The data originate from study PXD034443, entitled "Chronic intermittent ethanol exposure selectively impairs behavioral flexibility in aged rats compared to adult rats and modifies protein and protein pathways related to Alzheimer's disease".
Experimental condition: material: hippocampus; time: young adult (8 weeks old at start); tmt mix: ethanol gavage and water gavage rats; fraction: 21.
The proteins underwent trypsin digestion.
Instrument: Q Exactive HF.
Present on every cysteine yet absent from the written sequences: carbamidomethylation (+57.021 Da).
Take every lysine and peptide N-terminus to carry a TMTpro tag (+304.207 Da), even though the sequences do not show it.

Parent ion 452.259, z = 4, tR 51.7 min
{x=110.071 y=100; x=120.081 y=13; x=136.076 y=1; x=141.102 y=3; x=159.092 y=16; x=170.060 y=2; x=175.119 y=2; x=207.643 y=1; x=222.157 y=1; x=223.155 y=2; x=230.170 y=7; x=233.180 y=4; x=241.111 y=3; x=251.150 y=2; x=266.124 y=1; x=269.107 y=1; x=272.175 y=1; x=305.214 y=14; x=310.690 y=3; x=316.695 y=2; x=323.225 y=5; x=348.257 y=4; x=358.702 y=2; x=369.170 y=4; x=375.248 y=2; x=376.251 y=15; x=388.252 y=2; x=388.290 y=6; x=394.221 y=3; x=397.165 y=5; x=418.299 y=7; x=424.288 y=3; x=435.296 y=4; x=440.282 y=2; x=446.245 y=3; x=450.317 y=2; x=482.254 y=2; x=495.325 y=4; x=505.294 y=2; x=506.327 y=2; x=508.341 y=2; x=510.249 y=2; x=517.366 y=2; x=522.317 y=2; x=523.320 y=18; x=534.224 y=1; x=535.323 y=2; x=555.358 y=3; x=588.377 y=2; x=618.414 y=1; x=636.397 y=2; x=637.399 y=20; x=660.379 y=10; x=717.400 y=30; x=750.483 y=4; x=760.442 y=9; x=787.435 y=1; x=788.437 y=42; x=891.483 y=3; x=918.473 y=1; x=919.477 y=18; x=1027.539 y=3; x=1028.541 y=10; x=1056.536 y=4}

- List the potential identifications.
  AFHGAMHLWK
Confidence: 99%

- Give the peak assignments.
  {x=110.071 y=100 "Imm-H"; x=120.081 y=13 "Imm-F"; x=136.076 y=1 "?"; x=141.102 y=3 "?"; x=159.092 y=16 "Imm-W"; x=170.060 y=2 "?"; x=175.119 y=2 "?"; x=207.643 y=1 "?"; x=222.157 y=1 "?"; x=223.155 y=2 "int(HL-CO)"; x=230.170 y=7 "?"; x=233.180 y=4 "?"; x=241.111 y=3 "int(MH-CO)"; x=251.150 y=2 "int(HL)"; x=266.124 y=1 "int(HGA)"; x=269.107 y=1 "int(MH)"; x=272.175 y=1 "?"; x=305.214 y=14 "whole tag"; x=310.690 y=3 "y2-NH3++"; x=316.695 y=2 "?"; x=323.225 y=5 "?"; x=348.257 y=4 "a1"; x=358.702 y=2 "?"; x=369.170 y=4 "?"; x=375.248 y=2 "?"; x=376.251 y=15 "b1"; x=388.252 y=2 "?"; x=388.290 y=6 "?"; x=394.221 y=3 "?"; x=397.165 y=5 "int(HGAM)"; x=418.299 y=7 "?"; x=424.288 y=3 "?"; x=435.296 y=4 "?"; x=440.282 y=2 "?"; x=446.245 y=3 "?"; x=450.317 y=2 "?"; x=482.254 y=2 "?"; x=495.325 y=4 "a2"; x=505.294 y=2 "?"; x=506.327 y=2 "?"; x=508.341 y=2 "?"; x=510.249 y=2 "?"; x=517.366 y=2 "?"; x=522.317 y=2 "?"; x=523.320 y=18 "b2"; x=534.224 y=1 "?"; x=535.323 y=2 "?"; x=555.358 y=3 "?"; x=588.377 y=2 "?"; x=618.414 y=1 "?"; x=636.397 y=2 "?"; x=637.399 y=20 "y2"; x=660.379 y=10 "b3"; x=717.400 y=30 "b4"; x=750.483 y=4 "y3"; x=760.442 y=9 "a5"; x=787.435 y=1 "?"; x=788.437 y=42 "b5"; x=891.483 y=3 "a6"; x=918.473 y=1 "?"; x=919.477 y=18 "b6"; x=1027.539 y=3 "?"; x=1028.541 y=10 "a7"; x=1056.536 y=4 "b7"}